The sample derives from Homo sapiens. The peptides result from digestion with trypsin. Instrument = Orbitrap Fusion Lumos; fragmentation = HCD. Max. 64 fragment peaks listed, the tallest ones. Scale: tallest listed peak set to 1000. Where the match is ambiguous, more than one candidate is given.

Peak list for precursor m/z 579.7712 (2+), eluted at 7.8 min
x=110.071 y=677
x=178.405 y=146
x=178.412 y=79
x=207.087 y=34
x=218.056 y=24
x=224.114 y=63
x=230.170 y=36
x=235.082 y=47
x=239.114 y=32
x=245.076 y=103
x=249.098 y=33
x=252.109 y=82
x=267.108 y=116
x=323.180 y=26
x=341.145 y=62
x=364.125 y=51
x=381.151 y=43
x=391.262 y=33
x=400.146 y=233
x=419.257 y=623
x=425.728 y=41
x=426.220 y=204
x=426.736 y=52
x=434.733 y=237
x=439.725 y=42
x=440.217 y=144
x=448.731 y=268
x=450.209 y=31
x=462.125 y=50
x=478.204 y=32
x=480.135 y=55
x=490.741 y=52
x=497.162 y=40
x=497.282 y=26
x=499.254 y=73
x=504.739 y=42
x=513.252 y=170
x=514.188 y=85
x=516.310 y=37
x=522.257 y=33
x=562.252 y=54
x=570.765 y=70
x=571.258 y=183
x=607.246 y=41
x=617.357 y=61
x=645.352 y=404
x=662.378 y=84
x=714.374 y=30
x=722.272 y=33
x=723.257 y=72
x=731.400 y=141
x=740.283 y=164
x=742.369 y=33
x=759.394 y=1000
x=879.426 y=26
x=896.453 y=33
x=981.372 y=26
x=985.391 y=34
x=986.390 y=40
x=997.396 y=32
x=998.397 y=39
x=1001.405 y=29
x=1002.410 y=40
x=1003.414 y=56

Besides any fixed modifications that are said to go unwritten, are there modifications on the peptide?
Yes. Mods: a TMTpro tag on the N-terminus.

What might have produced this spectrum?
[+304.2071]-NPENHED
Reliability: 0.99
Runners-up: none close

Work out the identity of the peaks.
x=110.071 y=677 [imm. H]
x=178.405 y=146 [?]
x=178.412 y=79 [?]
x=207.087 y=34 [?]
x=218.056 y=24 [?]
x=224.114 y=63 [internal NH-CO]
x=230.170 y=36 [?]
x=235.082 y=47 [?]
x=239.114 y=32 [internal HE-CO]
x=245.076 y=103 [y2-H2O]
x=249.098 y=33 [internal HE-H2O]
x=252.109 y=82 [internal NH]
x=267.108 y=116 [internal HE]
x=323.180 y=26 [?]
x=341.145 y=62 [internal PEN]
x=364.125 y=51 [?]
x=381.151 y=43 [internal ENH]
x=391.262 y=33 [a1]
x=400.146 y=233 [y3]
x=419.257 y=623 [b1]
x=425.728 y=41 [?]
x=426.220 y=204 [?]
x=426.736 y=52 [?]
x=434.733 y=237 [?]
x=439.725 y=42 [b5-H2O^2]
x=440.217 y=144 [b5-NH3^2]
x=448.731 y=268 [b5^2]
x=450.209 y=31 [?]
x=462.125 y=50 [?]
x=478.204 y=32 [internal PENH]
x=480.135 y=55 [?]
x=490.741 y=52 [?]
x=497.162 y=40 [y4-NH3]
x=497.282 y=26 [?]
x=499.254 y=73 [?]
x=504.739 y=42 [b6-NH3^2]
x=513.252 y=170 [b6^2]
x=514.188 y=85 [y4]
x=516.310 y=37 [b2]
x=522.257 y=33 [?]
x=562.252 y=54 [?]
x=570.765 y=70 [prec-H2O^2]
x=571.258 y=183 [prec-NH3^2]
x=607.246 y=41 [internal PENHE]
x=617.357 y=61 [a3]
x=645.352 y=404 [b3]
x=662.378 y=84 [?]
x=714.374 y=30 [?]
x=722.272 y=33 [y6-H2O]
x=723.257 y=72 [y6-NH3]
x=731.400 y=141 [a4]
x=740.283 y=164 [y6]
x=742.369 y=33 [b4-NH3]
x=759.394 y=1000 [b4]
x=879.426 y=26 [b5-NH3]
x=896.453 y=33 [b5]
x=981.372 y=26 [?]
x=985.391 y=34 [?]
x=986.390 y=40 [?]
x=997.396 y=32 [?]
x=998.397 y=39 [?]
x=1001.405 y=29 [?]
x=1002.410 y=40 [?]
x=1003.414 y=56 [?]

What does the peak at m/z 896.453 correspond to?
It is b5 at m/z 896.453: the first 5 residues (NPENH), charge 1+.

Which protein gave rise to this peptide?
tRNA (guanine(37)-N(1))-methyltransferase (TRMT5, Q32P41), residues 480 to 486.